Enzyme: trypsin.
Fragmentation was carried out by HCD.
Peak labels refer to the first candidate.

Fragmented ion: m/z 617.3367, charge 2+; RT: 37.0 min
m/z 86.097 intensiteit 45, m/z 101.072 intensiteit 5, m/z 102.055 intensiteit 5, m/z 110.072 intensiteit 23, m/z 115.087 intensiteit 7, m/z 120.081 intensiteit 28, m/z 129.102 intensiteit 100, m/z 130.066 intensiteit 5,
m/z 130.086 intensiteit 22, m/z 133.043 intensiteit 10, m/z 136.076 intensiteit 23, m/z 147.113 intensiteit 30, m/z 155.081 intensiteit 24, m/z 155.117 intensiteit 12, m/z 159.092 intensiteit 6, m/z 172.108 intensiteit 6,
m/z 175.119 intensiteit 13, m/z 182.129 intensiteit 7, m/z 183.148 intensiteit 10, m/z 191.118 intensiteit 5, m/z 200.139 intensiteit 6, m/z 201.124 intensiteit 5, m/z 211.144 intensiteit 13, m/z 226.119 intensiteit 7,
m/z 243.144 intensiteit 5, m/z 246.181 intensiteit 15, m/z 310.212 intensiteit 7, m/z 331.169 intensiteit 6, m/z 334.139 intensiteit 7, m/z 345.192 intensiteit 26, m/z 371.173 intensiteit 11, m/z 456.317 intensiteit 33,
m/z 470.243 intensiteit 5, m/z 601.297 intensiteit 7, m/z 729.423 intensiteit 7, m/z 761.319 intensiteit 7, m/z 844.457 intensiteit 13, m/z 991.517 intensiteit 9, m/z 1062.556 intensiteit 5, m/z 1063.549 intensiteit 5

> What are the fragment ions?
147.113 is y1; 246.181 is y2; 456.317 is y4; 729.423 is y6; 844.457 is y7; 991.517 is y8; 1062.556 is y9; 172.108 is b1; 243.144 is b2; 129.102 is y1-H2O; 130.086 is y1-NH3; 226.119 is b2-NH3; 601.297 is b5-NH3; 761.319 is b6-NH3; 183.148 is internal PL-CO; 211.144 is internal PL; 310.212 is internal PLV; 334.139 is internal AFD; 371.173 is internal IC[+57.0215]P; 470.243 is internal C[+57.0215]PLV; 86.097 is imm. L/I; 120.081 is imm. F; 133.043 is imm. C(cam)

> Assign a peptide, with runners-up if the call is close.
[+43.0058]-KAFDIC[+57.0215]PLVK (0.99)

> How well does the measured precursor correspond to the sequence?
By calculation the m/z is 617.3366, which means an error of +0.1 ppm.

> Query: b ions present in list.
b1 and b2.